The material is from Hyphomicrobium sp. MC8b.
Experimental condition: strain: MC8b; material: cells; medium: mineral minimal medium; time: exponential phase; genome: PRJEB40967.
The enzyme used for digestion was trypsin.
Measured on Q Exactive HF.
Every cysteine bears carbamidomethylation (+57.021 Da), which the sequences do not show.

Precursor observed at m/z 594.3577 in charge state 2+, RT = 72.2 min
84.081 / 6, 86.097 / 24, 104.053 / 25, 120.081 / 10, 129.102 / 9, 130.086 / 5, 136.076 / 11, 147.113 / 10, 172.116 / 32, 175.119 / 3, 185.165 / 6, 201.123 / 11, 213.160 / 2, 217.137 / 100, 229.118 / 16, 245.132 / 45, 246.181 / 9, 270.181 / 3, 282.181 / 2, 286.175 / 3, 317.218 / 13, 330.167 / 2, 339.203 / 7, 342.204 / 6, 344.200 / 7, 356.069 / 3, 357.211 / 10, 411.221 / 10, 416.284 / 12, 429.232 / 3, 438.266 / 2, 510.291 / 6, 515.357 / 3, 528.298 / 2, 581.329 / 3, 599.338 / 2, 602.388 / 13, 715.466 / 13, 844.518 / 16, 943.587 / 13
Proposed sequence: MLVEISVVAVK
Probability: 0.99
Other contenders: nothing close
PTMs: none; Elemental formula: C54H98N12O15S; Precursor mass error: +1.1 ppm; Share of listed intensity explained: 80%; Bonds covered: 9 of 10; Order not shown by the fragments: M1-L2
Annotation:
217.137 → a2
245.132 → b2
104.053 → imm M
86.097 → imm L/I
844.518 → y8
229.118 → int. VE
715.466 → y7
602.388 → y6
943.587 → y9
317.218 → y3
416.284 → y4
201.123 → int. IS
147.113 → y1
357.211 → int. SVVA
246.181 → y2
129.102 → y1-H2O
344.200 → b3
84.081 → imm K-NH3
342.204 → int. LVE
185.165 → int. LV-CO
130.086 → y1-NH3
429.232 → int. VEIS
270.181 → int. VVA
515.357 → y5
286.175 → int. SVV
213.160 → int. LV
330.167 → int. EIS